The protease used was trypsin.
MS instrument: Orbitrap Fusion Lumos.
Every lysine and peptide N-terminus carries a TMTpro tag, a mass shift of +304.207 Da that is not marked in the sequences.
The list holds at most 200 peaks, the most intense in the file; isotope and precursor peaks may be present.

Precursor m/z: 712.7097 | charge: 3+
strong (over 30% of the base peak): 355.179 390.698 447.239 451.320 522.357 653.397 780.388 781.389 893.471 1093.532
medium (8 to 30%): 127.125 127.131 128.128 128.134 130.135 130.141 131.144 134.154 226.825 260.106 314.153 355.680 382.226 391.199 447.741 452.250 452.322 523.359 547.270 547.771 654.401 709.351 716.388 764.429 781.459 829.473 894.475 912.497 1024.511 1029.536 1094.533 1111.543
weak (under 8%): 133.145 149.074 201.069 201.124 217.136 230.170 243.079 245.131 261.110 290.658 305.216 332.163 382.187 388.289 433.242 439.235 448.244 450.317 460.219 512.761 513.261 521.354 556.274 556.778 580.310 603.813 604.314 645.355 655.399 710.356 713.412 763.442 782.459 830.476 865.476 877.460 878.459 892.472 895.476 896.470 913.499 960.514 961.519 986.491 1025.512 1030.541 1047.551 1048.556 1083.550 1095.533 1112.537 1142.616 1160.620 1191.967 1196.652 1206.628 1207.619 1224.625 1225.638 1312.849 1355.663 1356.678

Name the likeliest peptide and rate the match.
M[Oxidation]QEALMSLMQMAK, probability 99%

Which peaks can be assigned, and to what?
127.125 = tag reporter, 127.131 = tag reporter, 128.128 = tag reporter, 128.134 = tag reporter, 130.135 = tag reporter, 130.141 = tag reporter, 131.144 = tag reporter, 133.145 = tag reporter, 134.154 = tag reporter, 201.124 = int. SL, 217.136 = int. LM-CO, 245.131 = int. LM, 260.106 = int. MQ, 261.110 = int. MQ M+1, 305.216 = whole tag, 314.153 = int. LMS-H2O, 332.163 = int. LMS, 451.320 = y1, 452.250 = b1, 452.322 = y1 M+1, 460.219 = int. SLMQ, 522.357 = y2, 523.359 = y2 M+1, 580.310 = b2, 645.355 = b3-CH4SO, 653.397 = y3, 654.401 = y3 M+1, 655.399 = y3 M+2, 709.351 = b3, 710.356 = b3 M+1, 716.388 = b4-CH4SO, 763.442 = y4-H2O, 764.429 = y4-NH3, 780.388 = b4, 781.389 = b4 M+1, 781.459 = y4, 782.459 = y4 M+1, 829.473 = b5-CH4SO, 830.476 = b5-CH4SO M+1, 865.476 = a5, 893.471 = b5, 894.475 = b5 M+1, 895.476 = b5 M+2, 912.497 = y5, 913.499 = y5 M+1, 960.514 = b6-CH4SO, 961.519 = b6-CH4SO M+1, 1024.511 = b6, 1025.512 = b6 M+1, 1047.551 = b7-CH4SO, 1048.556 = b7-CH4SO M+1, 1083.550 = a7, 1093.532 = b7-H2O, 1094.533 = b7-H2O M+1, 1095.533 = b7-H2O M+2, 1111.543 = b7, 1112.537 = b7 M+1, 1206.628 = b8-H2O, 1224.625 = b8, 1225.638 = b8 M+1, 1355.663 = b9, 1356.678 = b9 M+1